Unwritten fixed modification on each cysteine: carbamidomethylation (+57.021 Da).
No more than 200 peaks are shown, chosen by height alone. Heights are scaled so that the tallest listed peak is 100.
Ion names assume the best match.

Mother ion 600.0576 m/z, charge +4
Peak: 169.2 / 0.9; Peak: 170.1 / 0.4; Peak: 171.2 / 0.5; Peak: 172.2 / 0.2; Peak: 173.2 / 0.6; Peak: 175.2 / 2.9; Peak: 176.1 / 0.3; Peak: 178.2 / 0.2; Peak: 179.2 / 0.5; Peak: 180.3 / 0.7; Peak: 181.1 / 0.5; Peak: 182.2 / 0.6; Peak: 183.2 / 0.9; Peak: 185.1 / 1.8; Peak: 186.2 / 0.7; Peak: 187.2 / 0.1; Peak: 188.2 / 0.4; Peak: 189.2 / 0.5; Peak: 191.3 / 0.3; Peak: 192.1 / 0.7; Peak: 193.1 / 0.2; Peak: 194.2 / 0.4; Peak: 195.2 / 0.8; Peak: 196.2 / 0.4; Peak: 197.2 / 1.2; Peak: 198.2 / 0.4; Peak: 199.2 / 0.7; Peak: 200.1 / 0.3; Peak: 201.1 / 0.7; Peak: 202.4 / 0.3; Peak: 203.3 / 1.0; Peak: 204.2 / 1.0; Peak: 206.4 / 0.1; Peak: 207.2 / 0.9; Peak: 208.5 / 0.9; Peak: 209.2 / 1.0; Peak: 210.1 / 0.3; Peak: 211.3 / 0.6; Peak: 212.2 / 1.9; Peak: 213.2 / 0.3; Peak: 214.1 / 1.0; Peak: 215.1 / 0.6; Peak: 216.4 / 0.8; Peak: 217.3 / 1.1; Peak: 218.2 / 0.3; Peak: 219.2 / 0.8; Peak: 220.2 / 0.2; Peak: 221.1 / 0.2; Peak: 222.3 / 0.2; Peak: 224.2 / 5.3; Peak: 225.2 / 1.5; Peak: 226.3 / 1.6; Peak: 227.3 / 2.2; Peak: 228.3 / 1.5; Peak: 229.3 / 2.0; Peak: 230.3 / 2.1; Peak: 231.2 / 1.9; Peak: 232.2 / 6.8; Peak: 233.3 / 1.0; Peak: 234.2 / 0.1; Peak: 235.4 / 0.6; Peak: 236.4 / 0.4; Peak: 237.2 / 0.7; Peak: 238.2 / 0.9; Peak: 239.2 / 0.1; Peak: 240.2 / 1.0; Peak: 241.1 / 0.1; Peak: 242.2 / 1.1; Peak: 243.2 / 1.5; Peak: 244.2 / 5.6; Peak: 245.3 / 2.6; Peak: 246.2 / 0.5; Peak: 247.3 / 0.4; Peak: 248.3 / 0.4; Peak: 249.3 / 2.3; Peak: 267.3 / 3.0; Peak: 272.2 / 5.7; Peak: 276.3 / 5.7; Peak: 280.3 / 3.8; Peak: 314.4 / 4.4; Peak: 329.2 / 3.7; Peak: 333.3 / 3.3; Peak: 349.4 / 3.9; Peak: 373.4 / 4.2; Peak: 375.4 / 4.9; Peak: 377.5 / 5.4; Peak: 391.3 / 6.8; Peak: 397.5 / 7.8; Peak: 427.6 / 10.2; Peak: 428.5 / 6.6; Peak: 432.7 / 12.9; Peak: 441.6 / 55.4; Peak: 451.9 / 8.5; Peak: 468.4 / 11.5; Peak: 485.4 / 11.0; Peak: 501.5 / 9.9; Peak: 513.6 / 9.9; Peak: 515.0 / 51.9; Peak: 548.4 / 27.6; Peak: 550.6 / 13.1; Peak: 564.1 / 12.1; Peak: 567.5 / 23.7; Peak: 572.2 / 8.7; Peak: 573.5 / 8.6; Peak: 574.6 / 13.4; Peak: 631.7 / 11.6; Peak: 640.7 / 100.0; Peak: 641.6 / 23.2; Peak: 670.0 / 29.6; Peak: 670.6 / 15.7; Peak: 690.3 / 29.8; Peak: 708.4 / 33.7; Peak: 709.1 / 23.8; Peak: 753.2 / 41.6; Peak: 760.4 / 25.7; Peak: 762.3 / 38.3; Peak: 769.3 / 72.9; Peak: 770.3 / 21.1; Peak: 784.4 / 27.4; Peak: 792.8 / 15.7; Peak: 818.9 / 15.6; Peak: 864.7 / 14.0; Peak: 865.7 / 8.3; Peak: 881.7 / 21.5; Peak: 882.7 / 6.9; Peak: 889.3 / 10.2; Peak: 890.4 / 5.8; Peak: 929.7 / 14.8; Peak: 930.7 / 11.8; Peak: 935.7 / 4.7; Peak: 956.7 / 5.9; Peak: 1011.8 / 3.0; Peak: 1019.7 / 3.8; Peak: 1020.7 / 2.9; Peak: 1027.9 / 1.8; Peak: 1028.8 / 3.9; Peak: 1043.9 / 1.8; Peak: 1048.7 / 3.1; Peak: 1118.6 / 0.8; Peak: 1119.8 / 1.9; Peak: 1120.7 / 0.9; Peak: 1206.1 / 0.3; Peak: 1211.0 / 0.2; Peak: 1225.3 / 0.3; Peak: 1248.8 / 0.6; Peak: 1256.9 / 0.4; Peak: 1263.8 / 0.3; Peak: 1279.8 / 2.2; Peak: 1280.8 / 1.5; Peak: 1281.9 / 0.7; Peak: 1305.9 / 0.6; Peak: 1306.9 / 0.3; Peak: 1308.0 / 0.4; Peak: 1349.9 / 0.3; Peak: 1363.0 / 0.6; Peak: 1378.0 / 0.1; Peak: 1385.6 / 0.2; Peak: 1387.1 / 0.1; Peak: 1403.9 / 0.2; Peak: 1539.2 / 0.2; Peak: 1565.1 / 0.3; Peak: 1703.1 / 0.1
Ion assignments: nothing assigned
Peptide call: no confident match

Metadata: The sample under study is from Homo sapiens. Experimental condition: strain: MDA-MB-231; material: cells; extract: avidin pulldown of biotinylated proteins. Proteolysis: trypsin. The measurements were made on LTQ Orbitrap Velos. The fragment scans are low resolution (about ±0.5 m/z).